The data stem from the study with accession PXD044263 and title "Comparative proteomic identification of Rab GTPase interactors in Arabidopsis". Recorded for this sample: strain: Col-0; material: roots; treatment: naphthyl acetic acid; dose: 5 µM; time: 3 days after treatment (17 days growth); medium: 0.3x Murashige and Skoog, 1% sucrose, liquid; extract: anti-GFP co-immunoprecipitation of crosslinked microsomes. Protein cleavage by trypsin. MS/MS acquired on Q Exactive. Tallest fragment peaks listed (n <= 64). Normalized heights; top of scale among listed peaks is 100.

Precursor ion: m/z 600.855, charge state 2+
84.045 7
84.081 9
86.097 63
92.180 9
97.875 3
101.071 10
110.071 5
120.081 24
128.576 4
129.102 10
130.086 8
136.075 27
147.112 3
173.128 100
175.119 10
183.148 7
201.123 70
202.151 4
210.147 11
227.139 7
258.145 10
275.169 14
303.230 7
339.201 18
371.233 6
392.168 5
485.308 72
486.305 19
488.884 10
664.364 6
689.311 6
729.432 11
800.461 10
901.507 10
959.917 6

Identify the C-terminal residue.
Lysine [K].

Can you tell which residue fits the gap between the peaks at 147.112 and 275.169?
A difference of 128.057 is observed; it matches glutamine (Q), residue mass 128.059.

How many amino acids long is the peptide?
The peptide is 11 residues long.

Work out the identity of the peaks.
y1 +K at 147.112 | y2 +Q at 275.169 | y4 +PL at 485.308 | y6 +MI at 729.432 | y7 +A at 800.461 | y8 +T at 901.507 | b2 +SL at 201.123 | y1-H2O at 129.102 | y1-NH3 at 130.086 | y2-NH3 at 258.145 | y3-NH3 at 371.233 | a2 at 173.128 | int PLQ at 339.201 | Imm-Q-NH3 at 84.045 | Imm-K-NH3 at 84.081 | Imm-L/I at 86.097 | Imm-Q at 101.071

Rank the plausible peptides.
SLVTAMIPLQK 99%

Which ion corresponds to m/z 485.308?
Assignment for m/z 485.308: y4, i.e. the last 4 residues (PLQK), charge 1+.

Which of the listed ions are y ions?
y1, y2, y4, y6, y7 and y8.